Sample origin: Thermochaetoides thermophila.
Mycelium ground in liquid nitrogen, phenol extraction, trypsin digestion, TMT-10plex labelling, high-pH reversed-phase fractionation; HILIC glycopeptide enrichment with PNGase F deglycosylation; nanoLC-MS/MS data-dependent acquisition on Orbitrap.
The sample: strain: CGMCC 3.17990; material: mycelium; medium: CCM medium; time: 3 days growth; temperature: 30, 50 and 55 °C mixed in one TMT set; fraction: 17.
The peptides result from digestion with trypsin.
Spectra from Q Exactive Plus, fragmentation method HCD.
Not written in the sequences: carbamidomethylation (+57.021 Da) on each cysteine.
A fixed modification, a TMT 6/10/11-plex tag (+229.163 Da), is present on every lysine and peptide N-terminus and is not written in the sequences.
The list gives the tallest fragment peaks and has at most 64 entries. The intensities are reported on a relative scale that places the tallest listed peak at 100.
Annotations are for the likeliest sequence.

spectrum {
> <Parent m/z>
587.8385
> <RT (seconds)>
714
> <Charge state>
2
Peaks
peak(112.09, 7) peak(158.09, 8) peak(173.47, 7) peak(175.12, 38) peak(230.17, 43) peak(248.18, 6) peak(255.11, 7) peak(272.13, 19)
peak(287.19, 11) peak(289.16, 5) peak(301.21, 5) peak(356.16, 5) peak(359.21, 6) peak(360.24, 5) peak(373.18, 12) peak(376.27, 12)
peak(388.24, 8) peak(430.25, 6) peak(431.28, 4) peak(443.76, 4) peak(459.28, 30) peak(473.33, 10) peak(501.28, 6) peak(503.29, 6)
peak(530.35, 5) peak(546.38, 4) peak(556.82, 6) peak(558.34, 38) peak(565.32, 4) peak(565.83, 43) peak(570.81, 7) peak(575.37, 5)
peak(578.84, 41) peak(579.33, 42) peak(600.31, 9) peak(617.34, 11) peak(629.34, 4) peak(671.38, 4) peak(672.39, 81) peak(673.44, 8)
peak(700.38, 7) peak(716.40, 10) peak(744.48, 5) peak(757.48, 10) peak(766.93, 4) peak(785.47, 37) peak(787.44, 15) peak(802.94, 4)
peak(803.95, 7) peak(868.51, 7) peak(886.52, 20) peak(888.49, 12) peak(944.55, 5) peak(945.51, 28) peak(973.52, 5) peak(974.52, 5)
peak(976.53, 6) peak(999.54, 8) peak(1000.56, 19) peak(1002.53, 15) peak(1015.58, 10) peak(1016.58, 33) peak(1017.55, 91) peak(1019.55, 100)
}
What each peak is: imm R-NH3 112.09; y1-NH3 158.09; y1 175.12; cleaved tag 230.17; y2-NH3 272.13; b1 287.19; y2 289.16; a2 360.24; y3-NH3 373.18; b2 388.24; a3 431.28; b3 459.28; y4 503.29; a4 530.35; b4 558.34; prec-H2O 2+ 578.84; prec-NH3 2+ 579.33; y5-NH3 600.31; y5 617.34; b5 672.39; y6 716.40; a6 757.48; b6 785.47; y7 787.44; b7-H2O 868.51; b7 886.52; y8 888.49; b8 1000.56
Proposed sequence: GTAVNLTNR (99%)
Precursor mass error: -3.8 ppm | Cleavages seen: 8 of 8 | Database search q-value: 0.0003 | Protein match: RNB domain-containing protein (CTHT_0027950, G0S7F4) | Position in protein: 789-797 | Measured neutral mass: 1173.662 Da | Order taken from the database: none